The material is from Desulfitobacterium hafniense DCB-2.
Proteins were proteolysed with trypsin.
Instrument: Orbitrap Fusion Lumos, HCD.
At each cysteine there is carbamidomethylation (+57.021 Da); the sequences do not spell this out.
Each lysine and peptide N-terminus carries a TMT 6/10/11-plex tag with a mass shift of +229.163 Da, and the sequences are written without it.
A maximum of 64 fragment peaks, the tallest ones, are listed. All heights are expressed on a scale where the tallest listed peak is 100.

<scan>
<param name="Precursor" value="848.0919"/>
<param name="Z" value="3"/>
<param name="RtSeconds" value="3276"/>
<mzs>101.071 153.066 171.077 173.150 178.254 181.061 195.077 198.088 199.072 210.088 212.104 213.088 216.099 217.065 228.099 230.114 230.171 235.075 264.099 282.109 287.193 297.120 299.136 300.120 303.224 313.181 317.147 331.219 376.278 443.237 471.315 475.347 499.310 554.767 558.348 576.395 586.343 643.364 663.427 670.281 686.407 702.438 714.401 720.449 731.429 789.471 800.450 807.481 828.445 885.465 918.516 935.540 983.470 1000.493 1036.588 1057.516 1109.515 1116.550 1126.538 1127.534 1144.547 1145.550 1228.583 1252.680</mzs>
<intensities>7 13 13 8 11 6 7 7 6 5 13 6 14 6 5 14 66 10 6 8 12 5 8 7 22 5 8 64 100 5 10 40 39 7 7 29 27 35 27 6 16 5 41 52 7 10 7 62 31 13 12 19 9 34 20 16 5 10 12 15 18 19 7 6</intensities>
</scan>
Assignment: TPASGANGDGSM(+15.99)SQTQSGSTVK
ID confidence: 99%
Molecular formula: C96[13C]8H174N28[15N]2O41S | Theoretical neutral mass: 2541.2383 Da | Error: +6.1 ppm | Share of listed intensity explained: 85% | Cleavages seen: 18 of 21 | Peptide ends: one end was not made by the enzyme
Peaks accounted for:
| m/z | ion |
|---|---|
| 376.278 | y1 |
| 475.347 | y2 |
| 576.395 | y3 |
| 663.427 | y4 |
| 720.449 | y5 |
| 807.481 | y6 |
| 935.540 | y7 |
| 1036.588 | y8 |
| 331.219 | b1 |
| 499.310 | b3 |
| 586.343 | b4 |
| 643.364 | b5 |
| 714.401 | b6 |
| 828.445 | b7 |
| 885.465 | b8 |
| 1000.493 | b9 |
| 1057.516 | b10 |
| 1144.547 | b11 |
| 702.438 | y5-H2O |
| 789.471 | y6-H2O |
| 918.516 | y7-NH3 |
| 983.470 | b9-NH3 |
| 1126.538 | b11-H2O |
| 303.224 | a1 |
| 471.315 | a3 |
| 558.348 | a4 |
| 686.407 | a6 |
| 800.450 | a7 |
| 1116.550 | a11 |
| 198.088 | int(SQ-H2O) |
| 212.104 | int(QT-H2O) |
| 216.099 | int(SQ) |
| 217.065 | int(SM(+15.99)-H2O) |
| 230.114 | int(QT) |
| 235.075 | int(SM(+15.99)) |
| 299.136 | int(SQT-H2O) |
| 317.147 | int(SQT) |
| 101.071 | imm(Q) |
| 230.171 | tag ion |
| 1127.534 | b11-H2O isotope |
| 1145.550 | b11 isotope |